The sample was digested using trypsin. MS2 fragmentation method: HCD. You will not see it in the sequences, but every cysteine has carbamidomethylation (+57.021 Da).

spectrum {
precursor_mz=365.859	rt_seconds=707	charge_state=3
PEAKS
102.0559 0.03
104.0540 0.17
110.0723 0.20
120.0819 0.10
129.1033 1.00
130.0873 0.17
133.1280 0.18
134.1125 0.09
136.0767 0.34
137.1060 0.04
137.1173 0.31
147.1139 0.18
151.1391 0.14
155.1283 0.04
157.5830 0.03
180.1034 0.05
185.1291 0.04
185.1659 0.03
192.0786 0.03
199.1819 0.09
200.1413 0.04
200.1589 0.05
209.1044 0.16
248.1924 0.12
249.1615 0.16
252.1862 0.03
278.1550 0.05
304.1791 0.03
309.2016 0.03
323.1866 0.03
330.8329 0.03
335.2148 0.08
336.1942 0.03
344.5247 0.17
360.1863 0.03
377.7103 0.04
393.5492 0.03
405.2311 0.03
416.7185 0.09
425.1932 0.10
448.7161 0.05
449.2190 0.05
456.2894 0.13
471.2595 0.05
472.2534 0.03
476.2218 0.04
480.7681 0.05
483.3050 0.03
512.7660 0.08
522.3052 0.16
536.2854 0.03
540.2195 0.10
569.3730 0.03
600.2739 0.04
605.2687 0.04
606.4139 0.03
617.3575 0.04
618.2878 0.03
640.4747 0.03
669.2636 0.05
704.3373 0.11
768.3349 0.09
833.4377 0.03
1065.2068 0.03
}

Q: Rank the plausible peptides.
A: AKKVEDM(ox)MK
Est. probability: 95%

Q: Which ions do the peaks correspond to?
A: {"imm. E": 102.0559, "imm. M": 104.0540, "y1-H2O": 129.1033, "y1-NH3": 130.0873, "y1": 147.1139, "b2": 200.1413, "y2": 278.1550, "b6²⁺": 336.1942, "precursor-CH4SO³⁺": 344.5247, "precursor-NH3³⁺": 360.1863, "y7-CH4SO²⁺": 416.7185, "y3": 425.1932, "y7²⁺": 448.7161, "y7²⁺ M+1": 449.2190, "y4-CH4SO": 476.2218, "y8-CH4SO²⁺": 480.7681, "y8²⁺": 512.7660, "y4": 540.2195, "y5-CH4SO": 605.2687, "y5": 669.2636, "y6-CH4SO": 704.3373, "y6": 768.3349}

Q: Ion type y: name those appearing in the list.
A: y1, y2, y3, y4, y5, y6, y7 and y8.

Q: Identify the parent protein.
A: Elongation factor 2 (EEF2, P13639), residues 250 to 258.

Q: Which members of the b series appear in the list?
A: b2 and b6.